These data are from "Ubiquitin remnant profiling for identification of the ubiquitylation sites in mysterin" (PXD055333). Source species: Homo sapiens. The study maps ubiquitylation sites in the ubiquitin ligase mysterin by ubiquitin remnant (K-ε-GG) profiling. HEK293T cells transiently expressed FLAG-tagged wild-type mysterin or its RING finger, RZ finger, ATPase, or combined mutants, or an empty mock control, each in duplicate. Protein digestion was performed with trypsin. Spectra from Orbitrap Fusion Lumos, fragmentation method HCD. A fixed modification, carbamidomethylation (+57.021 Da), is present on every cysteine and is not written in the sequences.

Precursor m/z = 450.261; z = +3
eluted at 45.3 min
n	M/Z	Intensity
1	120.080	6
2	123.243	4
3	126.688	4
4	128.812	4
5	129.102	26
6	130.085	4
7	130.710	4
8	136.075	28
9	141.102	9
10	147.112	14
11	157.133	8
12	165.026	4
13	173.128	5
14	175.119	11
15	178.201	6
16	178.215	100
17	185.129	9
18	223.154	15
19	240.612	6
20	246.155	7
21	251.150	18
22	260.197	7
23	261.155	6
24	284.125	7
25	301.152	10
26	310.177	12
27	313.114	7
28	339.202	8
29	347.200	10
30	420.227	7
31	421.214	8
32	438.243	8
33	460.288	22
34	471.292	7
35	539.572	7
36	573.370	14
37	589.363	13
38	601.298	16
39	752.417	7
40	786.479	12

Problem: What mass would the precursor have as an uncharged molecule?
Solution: The m/z less the proton mass (1.00728), all multiplied by 3, is 1347.761 Da.

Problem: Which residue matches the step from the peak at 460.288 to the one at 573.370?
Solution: Subtraction gives 113.082, which matches the residue mass of leucine or isoleucine (L/I) (113.084).

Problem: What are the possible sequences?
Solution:
#1 HLPEGK(gg)LLTAR	99%

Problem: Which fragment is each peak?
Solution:
mz,ion
460.288,y_4
251.150,b_2
223.154,a_2
573.370,y_5
175.119,y_1
347.200,y_3
246.155,y_2
284.125,PEG internal

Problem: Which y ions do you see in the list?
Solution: y1, y2, y3, y4 and y5.

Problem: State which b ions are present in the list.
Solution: b2.